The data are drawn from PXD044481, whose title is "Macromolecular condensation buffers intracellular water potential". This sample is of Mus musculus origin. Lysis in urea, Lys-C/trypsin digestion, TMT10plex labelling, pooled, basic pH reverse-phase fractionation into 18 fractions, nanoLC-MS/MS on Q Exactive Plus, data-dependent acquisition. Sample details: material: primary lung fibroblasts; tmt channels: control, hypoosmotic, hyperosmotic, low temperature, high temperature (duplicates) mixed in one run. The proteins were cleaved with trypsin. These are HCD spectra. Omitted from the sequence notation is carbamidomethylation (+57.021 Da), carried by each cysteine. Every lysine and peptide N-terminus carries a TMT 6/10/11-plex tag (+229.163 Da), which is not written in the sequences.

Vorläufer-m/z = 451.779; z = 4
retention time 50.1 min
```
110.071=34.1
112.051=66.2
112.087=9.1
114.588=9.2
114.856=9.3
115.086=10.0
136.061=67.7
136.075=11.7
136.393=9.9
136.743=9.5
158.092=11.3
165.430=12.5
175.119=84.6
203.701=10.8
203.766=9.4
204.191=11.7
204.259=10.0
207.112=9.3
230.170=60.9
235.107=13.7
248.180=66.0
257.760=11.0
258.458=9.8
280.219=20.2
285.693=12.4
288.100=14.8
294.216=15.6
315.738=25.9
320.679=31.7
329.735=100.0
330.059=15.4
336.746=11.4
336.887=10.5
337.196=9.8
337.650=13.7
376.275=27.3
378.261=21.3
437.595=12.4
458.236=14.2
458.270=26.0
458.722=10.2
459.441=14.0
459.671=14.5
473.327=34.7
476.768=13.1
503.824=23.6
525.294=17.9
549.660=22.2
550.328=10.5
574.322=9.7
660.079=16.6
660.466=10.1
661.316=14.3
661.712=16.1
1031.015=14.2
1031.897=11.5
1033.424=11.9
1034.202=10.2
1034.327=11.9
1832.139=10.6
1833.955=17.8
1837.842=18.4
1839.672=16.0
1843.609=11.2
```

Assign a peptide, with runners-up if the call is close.
KAPPPGPSRPSVR (confident)

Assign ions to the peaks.
175.119 y1; 458.270 y4; 476.768 y9^2+; 525.294 y10^2+; 294.216 b1^2+; 329.735 b2^2+; 378.261 b3^2+; 503.824 b6^2+; 158.092 y1-17; 112.087 immonium R-17; 230.170 cleaved tag

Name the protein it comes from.
Splicing regulator ARVCF (Arvcf, P98203), residues 933 to 945.

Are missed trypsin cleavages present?
After K1; 1 in total.